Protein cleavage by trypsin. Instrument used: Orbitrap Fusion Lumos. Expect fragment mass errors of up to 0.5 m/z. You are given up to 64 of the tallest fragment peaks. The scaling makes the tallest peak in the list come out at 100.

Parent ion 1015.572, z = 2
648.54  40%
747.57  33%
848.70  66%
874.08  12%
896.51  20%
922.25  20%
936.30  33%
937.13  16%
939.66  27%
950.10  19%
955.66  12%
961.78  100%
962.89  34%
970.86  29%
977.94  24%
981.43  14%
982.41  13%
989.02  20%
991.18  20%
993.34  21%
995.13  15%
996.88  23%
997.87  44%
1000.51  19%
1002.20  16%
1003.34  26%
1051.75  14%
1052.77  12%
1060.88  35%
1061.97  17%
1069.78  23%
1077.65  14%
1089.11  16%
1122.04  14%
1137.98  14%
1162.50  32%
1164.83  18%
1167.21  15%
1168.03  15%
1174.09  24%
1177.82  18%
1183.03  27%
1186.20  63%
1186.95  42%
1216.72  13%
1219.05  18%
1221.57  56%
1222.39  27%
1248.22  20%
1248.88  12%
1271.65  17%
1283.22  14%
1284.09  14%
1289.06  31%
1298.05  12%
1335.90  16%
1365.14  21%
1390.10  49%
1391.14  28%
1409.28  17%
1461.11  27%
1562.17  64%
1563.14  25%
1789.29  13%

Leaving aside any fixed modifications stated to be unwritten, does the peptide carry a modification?
No modification to report.

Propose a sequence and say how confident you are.
LQAGVTATDLVLTVTQMLR
How sure: 0.99

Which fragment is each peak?
961.78 (y8) | 848.70 (y7) | 1562.17 (y14) | 1390.10 (y12) | 648.54 (y5) | 1060.88 (y9) | 962.89 (y8 M+1) | 747.57 (y6) | 1289.06 (y11) | 970.86 (b10) | 1391.14 (y12 M+1) | 1183.03 (b12) | 1461.11 (y13) | 1563.14 (y14 M+1) | 1174.09 (y10) | 1069.78 (b11) | 1365.14 (b14-18) | 1164.83 (b12-18) | 1061.97 (y9 M+1) | 1284.09 (b13) | 1051.75 (b11-18) | 1789.29 (y17)